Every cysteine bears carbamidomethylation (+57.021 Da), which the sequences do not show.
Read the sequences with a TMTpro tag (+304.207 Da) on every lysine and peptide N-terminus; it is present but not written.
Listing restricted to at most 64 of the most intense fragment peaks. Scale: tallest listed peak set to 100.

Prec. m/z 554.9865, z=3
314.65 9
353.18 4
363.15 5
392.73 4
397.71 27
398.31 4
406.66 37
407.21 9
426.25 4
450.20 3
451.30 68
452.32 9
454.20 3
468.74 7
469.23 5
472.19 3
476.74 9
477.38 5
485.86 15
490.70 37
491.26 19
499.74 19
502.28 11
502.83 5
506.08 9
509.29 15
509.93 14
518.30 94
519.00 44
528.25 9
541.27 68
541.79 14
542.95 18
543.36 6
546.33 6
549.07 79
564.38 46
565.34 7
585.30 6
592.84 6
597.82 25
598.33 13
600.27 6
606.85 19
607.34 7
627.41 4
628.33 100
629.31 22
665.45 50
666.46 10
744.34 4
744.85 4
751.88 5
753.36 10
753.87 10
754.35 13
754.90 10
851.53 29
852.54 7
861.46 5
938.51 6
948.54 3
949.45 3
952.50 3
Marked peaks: 314.65 [b3++], 363.15 [b4++], 397.71 [b5-H2O++], 406.66 [b5++], 426.25 [y4++], 451.30 [y1+], 452.32 [y1+ iso1], 490.70 [b6-H2O++], 491.26 [b2+], 499.74 [b6++], 509.29 [y6-H2O++], 518.30 [y6++], 541.27 [b7-H2O++], 549.07 [p-H2O+++], 564.38 [y2+], 565.34 [y2+ iso1], 597.82 [b8-H2O++], 600.27 [a3+], 606.85 [b8++], 628.33 [b3+], 629.31 [b3+ iso1], 665.45 [y3+], 666.46 [y3+ iso1], 851.53 [y4+], 852.54 [y4+ iso1], 938.51 [y5+]
Matches: {"GEHPSWTLK": "secure"}
PTMs: only the fixed ones | Chemical formula: C64[13C]14H121N15[15N]4O20 | Calculated monoisotopic mass: 1661.9386 Da | Precursor error: -0.6 ppm | Intensity explained: 72% | Protein match: Catalase (KY5_5164c, A0A291QEZ8) | Position in protein: 248-256 | Organism: Streptomyces formicae | Neutral mass: 1661.938 Da | Order not fixed by the main ion series: G1-E2

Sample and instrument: The sample analysed here came from Streptomyces formicae. The proteins were cleaved with trypsin. The fragmentation method was CID, and the measurements were made on Orbitrap Eclipse. Fragment tolerance: 0.5 m/z.